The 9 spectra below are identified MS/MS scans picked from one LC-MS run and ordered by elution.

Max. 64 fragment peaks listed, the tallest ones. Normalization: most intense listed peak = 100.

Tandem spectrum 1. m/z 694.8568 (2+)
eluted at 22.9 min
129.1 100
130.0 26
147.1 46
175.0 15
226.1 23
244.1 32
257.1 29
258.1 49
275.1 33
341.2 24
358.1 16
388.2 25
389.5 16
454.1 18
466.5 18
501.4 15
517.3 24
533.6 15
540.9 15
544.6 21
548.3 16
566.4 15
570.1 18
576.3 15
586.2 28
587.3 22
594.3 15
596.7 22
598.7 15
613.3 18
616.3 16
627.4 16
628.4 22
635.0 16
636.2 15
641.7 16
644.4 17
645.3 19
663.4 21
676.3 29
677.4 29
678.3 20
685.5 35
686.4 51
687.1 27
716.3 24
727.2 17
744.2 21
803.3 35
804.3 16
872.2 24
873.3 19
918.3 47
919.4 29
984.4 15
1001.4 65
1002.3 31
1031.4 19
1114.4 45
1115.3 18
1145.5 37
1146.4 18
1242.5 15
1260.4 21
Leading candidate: KDNLDSAQEIQK (near certain, 99%)
PTMs: none
Share of listed intensity explained: 62%
Protein match: Spectrin alpha chain (A0A913XIN2)
Residues: 1173-1184
Measured neutral mass: 1387.699 Da
Assignments:
y1-H2O	129.1
b9	1001.4
y2-NH3	258.1
y8	918.3
y1	147.1
b10	1114.4
y10	1145.5
parent-H2O++	685.5
y7	803.3
y2	275.1
b2	244.1
b9 13C	1002.3
y8 13C	919.4
y2-H2O	257.1
b5	586.2
y3	388.2
b3-NH3	341.2
y6	716.3
y4	517.3
b8	872.2
b2-H2O	226.1
b7	744.2
y11	1260.4
y9	1031.4
y5	645.3
b10 13C	1115.3
b4-NH3	454.1
y10 13C	1146.4
b7-NH3	727.2
b3	358.1
y7 13C	804.3
b9-NH3	984.4
b11	1242.5

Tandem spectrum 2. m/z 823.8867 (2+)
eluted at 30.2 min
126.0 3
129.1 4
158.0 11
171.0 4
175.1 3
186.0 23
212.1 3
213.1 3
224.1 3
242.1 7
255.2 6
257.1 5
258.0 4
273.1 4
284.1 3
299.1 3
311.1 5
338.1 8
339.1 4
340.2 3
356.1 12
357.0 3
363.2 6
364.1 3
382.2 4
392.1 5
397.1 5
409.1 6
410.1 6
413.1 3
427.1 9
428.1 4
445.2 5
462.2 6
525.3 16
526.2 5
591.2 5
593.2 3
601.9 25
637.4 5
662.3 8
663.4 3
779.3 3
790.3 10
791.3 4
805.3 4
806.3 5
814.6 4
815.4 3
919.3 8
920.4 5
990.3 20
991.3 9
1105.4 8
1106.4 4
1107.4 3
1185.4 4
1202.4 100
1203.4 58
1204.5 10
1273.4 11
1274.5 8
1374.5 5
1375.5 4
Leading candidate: NASTAPDAEQAEVTSR (near certain, 99%)
PTMs: none
Share of listed intensity explained: 72%
Protein match: carbonyl reductase (NADPH) (A0A913Y6R0)
Residues: 95-110
Measured neutral mass: 1645.759 Da
Assignments:
y11	1202.4
y11 13C	1203.4
y11++	601.9
b2	186.0
y9	990.3
b6-NH3	525.3
b4-H2O	356.1
y12	1273.4
a2 or y1-NH3	158.0
y7	790.3
b5-H2O	427.1
y9 13C	991.3
y8	919.3
y6	662.3
y10	1105.4
y12 13C	1274.5
y3	363.2
y4	462.2
y13	1374.5
y5	591.2
y8 13C	920.4
b6-NH3 13C	526.2
y7 13C	791.3
y13 13C	1375.5
y10 13C	1106.4
b3	273.1
b12	1185.4
y1	175.1
y6 13C	663.4

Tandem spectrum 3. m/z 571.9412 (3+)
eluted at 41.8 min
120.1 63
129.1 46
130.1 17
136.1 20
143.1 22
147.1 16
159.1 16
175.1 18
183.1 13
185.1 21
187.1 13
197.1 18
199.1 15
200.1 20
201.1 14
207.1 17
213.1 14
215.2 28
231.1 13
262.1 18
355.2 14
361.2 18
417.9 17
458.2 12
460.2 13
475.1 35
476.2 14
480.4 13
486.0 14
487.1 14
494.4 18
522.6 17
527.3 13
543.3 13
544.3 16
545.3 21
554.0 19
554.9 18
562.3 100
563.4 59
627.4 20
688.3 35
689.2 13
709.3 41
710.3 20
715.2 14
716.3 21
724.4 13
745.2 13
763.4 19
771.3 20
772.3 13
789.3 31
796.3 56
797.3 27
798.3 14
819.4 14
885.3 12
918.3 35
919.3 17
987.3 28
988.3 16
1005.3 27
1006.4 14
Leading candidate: STDRLDTESFSNVSR (near certain, 99%)
PTMs: none
Share of listed intensity explained: 51%
Protein match: Tight junction protein ZO-1-like (A0A913X555)
Residues: 876-890
Measured neutral mass: 1712.802 Da
Assignments:
y5	562.3
imm(F)	120.1
y7	796.3
y6	709.3
b6	688.3
y4	475.1
b8	918.3
b7	789.3
b9-H2O	987.3
y7 13C	797.3
b9	1005.3
b7-H2O	771.3
y6 13C	710.3
y13++	763.4
y1	175.1
y3	361.2
y2	262.1
b8 13C	919.3
b9-H2O 13C	988.3
y4 13C	476.2
y6++	355.2
b9 13C	1006.4
b6 13C	689.2
b4 or b8++	460.2
b7-H2O 13C	772.3
y4-NH3	458.2

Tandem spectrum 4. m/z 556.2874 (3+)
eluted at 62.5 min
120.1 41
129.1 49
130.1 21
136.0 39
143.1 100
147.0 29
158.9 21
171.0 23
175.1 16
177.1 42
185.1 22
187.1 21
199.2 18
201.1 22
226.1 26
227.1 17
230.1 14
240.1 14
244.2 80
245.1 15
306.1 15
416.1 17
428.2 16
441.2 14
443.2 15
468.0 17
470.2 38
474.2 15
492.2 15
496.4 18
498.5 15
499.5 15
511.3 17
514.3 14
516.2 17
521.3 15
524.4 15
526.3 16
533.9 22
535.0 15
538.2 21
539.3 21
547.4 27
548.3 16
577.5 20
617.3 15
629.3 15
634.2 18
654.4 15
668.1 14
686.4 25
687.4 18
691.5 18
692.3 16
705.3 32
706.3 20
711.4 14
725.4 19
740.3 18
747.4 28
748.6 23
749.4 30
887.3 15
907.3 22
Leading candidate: GLNDLYGHDLVPEPK (near certain, 99%)
PTMs: none
Share of listed intensity explained: 29%
Protein match: Cytochrome c oxidase subunit 5A, mitochondrial (A0A913Y853)
Residues: 60-74
Measured neutral mass: 1665.840 Da
Assignments:
a2	143.1
y2	244.2
y1-H2O	129.1
imm(Y)	136.0
y4	470.2
y1	147.0
y2-H2O	226.1
b2	171.0
y9++	496.4
y8++	468.0

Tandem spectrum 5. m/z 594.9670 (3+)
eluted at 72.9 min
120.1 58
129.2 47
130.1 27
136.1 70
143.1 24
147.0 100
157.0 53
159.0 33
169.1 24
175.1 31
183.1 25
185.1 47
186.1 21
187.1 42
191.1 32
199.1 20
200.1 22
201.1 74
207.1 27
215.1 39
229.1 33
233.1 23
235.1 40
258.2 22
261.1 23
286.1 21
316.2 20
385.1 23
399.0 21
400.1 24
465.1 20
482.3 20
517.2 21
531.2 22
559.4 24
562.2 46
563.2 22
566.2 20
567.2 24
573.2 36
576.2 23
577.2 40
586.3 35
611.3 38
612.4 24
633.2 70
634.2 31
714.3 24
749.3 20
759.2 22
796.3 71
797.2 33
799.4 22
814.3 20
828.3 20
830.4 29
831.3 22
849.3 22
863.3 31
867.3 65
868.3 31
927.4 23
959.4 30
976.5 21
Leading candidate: AITEPAFSVAYANLC(+57.02)R (very likely, 90%)
PTMs: carbamidomethylation on C15
Share of listed intensity explained: 38%
Protein match: MIF4G domain-containing protein (A0A913XH58)
Residues: 246-261
Measured neutral mass: 1781.879 Da
Assignments:
y6	796.3
imm(Y)	136.1
y5	633.2
y7	867.3
imm(F)	120.1
a2 or y1-H2O	157.0
b2	185.1
y4	562.2
b12++	611.3
y6 13C	797.2
y1	175.1
y7 13C	868.3
y5 13C	634.2
b8-H2O++	400.1
b11++	576.2
y7-H2O	849.3
y4 13C	563.2
a3	258.2
b3	286.1
y13++	749.3

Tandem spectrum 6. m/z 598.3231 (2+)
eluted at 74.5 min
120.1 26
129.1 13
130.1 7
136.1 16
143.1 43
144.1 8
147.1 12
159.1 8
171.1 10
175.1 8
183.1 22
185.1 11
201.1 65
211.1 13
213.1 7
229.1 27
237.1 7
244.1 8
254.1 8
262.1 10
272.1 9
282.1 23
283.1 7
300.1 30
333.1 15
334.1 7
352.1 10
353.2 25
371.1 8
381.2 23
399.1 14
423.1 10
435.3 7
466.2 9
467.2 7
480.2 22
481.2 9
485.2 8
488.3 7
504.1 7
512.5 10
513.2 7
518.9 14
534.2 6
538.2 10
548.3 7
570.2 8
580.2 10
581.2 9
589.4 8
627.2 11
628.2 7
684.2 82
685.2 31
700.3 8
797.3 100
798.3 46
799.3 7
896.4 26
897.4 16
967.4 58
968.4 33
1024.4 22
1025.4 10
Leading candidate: EVAVIGFFADK (near certain, 99%)
PTMs: none
Share of listed intensity explained: 64%
Protein match: Protein disulfide-isomerase (A0A913X8F3)
Residues: 150-160
Measured neutral mass: 1194.632 Da
Assignments:
y7	797.3
y6	684.2
a2	201.1
y9	967.4
y7 13C	798.3
y9 13C	968.4
y6 13C	685.2
b3	300.1
b2	229.1
imm(F)	120.1
y8	896.4
b3-H2O	282.1
b4-H2O	381.2
y4	480.2
y8 13C	897.4
y3	333.1
b4	399.1
b2-H2O	211.1
y1	147.1
y5	627.2
y2	262.1
y4 13C	481.2
a3	272.1
a4	371.1
parent-H2O++	589.4
y2-H2O	244.1

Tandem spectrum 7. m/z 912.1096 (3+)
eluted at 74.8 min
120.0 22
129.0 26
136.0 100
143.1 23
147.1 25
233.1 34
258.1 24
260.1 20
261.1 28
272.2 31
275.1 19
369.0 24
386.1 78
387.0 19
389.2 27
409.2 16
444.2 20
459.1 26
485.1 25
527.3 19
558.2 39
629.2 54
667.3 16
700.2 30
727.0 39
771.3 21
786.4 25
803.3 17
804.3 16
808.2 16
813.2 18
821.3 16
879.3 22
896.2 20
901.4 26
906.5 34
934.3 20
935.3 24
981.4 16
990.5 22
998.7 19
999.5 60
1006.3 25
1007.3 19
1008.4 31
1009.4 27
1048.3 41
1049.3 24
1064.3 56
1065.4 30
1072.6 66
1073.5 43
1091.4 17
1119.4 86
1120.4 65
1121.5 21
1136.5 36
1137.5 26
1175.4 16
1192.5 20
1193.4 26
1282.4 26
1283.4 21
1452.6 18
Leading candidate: IYIHEDYNAYPYQYDNDIALIK (near certain, 99%)
PTMs: none
Share of listed intensity explained: 45%
Protein match: Uncharacterized protein (A0A913Y8D5)
Residues: 292-313
Measured neutral mass: 2733.307 Da
Assignments:
imm(Y)	136.0
b9	1119.4
b6++	386.1
b9 13C	1120.4
y9	1064.3
b8	1048.3
y12++	727.0
y9 13C	1065.4
b10	1282.4
y8	901.4
y1-H2O	129.0
y1	147.1
y7	786.4
b8 13C	1049.3
b6	771.3
b10 13C	1283.4
b7	934.3
y10	1192.5
y2	260.1
y4	444.2
b4	527.3
y12	1452.6
a9	1091.4
y13++	808.2
y10-NH3	1175.4

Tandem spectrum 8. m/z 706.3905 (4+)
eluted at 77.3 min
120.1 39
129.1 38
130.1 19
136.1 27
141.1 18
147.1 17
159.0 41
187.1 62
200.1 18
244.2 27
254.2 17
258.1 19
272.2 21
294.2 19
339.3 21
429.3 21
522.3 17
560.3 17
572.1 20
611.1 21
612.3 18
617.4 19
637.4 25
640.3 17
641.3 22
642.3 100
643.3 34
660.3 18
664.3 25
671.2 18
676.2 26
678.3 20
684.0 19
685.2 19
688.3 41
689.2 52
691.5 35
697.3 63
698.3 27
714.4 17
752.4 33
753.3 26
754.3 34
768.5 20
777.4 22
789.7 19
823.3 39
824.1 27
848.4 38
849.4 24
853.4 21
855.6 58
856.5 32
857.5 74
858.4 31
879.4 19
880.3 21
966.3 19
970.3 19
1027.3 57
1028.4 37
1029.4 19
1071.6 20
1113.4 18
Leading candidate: GEAPTLLADLKPIETTEGEPIKLVC(+57.02)K (near certain, 99%)
PTMs: carbamidomethylation on C25
Share of listed intensity explained: 23%
Protein match: non-specific serine/threonine protein kinase (A0A913YCT5)
Residues: 8479-8504
Measured neutral mass: 2821.533 Da
Assignments:
y7	857.5
b2	187.1
a2	159.0
y1-H2O	129.1
y13++	752.4
y7 13C	858.4
y11++	637.4
y7++	429.3
y15+++	572.1
b3	258.1
b13++	660.3
y9++	522.3
y1	147.1

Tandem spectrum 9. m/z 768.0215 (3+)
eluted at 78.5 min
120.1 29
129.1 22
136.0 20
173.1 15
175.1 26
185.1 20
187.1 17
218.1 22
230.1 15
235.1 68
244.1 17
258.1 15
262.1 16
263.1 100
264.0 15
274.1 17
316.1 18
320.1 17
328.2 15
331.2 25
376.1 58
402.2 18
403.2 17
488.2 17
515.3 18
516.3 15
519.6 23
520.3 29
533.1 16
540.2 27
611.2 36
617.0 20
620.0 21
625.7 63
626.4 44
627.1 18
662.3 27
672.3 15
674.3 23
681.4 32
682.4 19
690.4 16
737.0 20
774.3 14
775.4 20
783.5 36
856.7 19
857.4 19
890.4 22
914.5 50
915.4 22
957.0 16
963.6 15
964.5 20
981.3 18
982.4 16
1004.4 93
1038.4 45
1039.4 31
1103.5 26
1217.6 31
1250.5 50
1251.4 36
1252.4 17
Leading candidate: DFLVDFGEEPDGPC(+57.02)LAHEVR (near certain, 99%)
PTMs: carbamidomethylation on C14
Share of listed intensity explained: 42%
Protein match: Methanethiol oxidase (A0A913X4R7)
Residues: 449-468
Measured neutral mass: 2301.043 Da
Assignments:
b2	263.1
a2	235.1
y11++	625.7
b3	376.1
y16++	914.5
y11	1250.5
y9	1038.4
y5	611.2
y11 13C	1251.4
y14++	783.5
y9 13C	1039.4
imm(F)	120.1
y4	540.2
y1	175.1
y2	274.1
y3	403.2
y12++	690.4
y14-H2O++	774.3

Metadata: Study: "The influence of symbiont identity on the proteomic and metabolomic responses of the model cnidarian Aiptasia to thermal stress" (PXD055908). Organism of origin: Exaiptasia diaphana. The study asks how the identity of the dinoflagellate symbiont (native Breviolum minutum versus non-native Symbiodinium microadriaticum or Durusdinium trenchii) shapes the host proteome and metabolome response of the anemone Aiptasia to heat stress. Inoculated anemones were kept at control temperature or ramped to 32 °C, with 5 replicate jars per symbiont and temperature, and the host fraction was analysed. Conditions of this sample: material: host tissue fraction (symbionts removed). Proteolytic enzyme: trypsin. For these measurements the instrument was Orbitrap Fusion Lumos and fragmentation was done by HCD. MS2 resolution: low (0.5 m/z tolerance).